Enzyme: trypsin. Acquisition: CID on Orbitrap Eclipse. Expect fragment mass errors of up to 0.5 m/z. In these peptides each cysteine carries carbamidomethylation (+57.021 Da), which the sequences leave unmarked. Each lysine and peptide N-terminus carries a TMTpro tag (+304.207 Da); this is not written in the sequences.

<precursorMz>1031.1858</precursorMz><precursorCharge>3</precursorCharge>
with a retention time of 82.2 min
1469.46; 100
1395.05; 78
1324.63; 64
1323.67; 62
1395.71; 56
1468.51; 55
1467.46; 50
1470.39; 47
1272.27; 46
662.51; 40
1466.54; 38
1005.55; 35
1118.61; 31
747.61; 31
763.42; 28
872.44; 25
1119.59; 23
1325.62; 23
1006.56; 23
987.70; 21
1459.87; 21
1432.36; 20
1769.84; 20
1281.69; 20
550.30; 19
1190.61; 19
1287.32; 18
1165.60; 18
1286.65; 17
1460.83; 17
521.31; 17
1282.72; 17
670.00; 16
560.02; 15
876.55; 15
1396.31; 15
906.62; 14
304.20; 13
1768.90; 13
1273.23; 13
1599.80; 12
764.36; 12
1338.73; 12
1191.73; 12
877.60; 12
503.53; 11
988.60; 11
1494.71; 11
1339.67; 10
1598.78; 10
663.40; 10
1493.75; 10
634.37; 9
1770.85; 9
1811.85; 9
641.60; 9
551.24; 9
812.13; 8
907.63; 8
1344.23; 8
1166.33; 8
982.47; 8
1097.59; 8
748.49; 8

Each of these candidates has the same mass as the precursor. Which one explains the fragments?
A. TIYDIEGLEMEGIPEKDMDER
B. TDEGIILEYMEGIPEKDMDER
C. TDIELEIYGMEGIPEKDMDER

Answer: C

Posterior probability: 0.99
Annotation: 304.20 y2, 521.31 b2, 550.30 y4, 551.24 y4 isotope, 560.02 b7++, 634.37 b3, 641.60 b8++, 662.51 y8++, 670.00 b9++, 747.61 y10++, 763.42 b4, 764.36 b4 isotope, 812.13 y11++, 876.55 b5, 987.70 y14++, 1005.55 b6, 1006.56 b6 isotope, 1097.59 y6, 1118.61 b7, 1119.59 b7 isotope, 1281.69 b8, 1282.72 b8 isotope, 1323.67 y8, 1324.63 y8 isotope, 1338.73 b9, 1339.67 b9 isotope, 1395.05 b19++, 1493.75 y10, 1494.71 y10 isotope, 1598.78 b11, 1599.80 b11 isotope, 1768.90 b13